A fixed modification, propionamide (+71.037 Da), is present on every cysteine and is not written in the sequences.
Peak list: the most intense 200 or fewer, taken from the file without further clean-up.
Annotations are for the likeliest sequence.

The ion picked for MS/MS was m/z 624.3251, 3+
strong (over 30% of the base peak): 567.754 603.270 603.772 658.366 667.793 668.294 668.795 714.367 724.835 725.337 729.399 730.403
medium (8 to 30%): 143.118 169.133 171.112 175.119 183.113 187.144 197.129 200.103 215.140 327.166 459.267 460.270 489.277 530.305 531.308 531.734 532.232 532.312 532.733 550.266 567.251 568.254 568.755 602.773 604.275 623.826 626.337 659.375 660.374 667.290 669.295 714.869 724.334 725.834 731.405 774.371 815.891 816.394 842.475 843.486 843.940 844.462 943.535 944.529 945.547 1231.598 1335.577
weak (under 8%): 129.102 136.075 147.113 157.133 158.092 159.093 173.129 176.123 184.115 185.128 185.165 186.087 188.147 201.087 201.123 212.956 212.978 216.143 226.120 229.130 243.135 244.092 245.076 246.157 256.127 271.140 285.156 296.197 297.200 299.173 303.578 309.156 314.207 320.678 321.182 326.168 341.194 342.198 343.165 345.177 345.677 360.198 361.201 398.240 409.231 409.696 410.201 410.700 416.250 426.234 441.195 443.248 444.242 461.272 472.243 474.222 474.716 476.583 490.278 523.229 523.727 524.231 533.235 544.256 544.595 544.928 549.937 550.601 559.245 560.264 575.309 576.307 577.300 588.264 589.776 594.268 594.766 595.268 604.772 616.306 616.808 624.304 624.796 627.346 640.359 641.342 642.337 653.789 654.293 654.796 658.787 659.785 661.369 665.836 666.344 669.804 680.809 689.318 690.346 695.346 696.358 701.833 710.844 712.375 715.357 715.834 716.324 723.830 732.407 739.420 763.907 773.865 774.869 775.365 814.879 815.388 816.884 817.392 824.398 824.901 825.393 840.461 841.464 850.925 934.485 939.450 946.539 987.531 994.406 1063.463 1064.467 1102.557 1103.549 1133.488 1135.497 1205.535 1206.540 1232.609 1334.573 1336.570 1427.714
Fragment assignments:
y1 +R	175.119
y5	489.277
y6 +H	626.337
y7 +I	739.420
y8 +T	840.461
y9 +F	987.531
y10 +D	1102.557
y11 +E	1231.598
y11++	616.306
y12++ +V	665.836
y13 +P	1427.714
y13++	714.367
y14++ +V	763.907
y16++ +SS	850.925
b2 +VA	171.112
b4 +SS	345.177
b5 +V	444.242
b7 +PV	640.359
y1-NH3	158.092
y5-NH3	472.243
b4-H2O	327.166
b5-H2O	426.234
a2	143.118
a5	416.250
y1 isotope	176.123
y5 isotope	490.278
y11++ isotope	616.808
y6 isotope	627.346
y12++ isotope	666.344
y13++ isotope	714.869
y8 isotope	841.464
y11 isotope	1232.609
Candidates:
  VASSVPVEDFTIHGGLSR [secure]
Mods: none | Elemental formula: C82H131N23O27 | Matched intensity: 13% | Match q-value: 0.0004 | Neutral mass: 1869.953 Da | Order taken from the database: V1-A2, G14-S17

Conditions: Sample species: Bos taurus. The peptides result from digestion with trypsin. The instrument used was Q Exactive HF.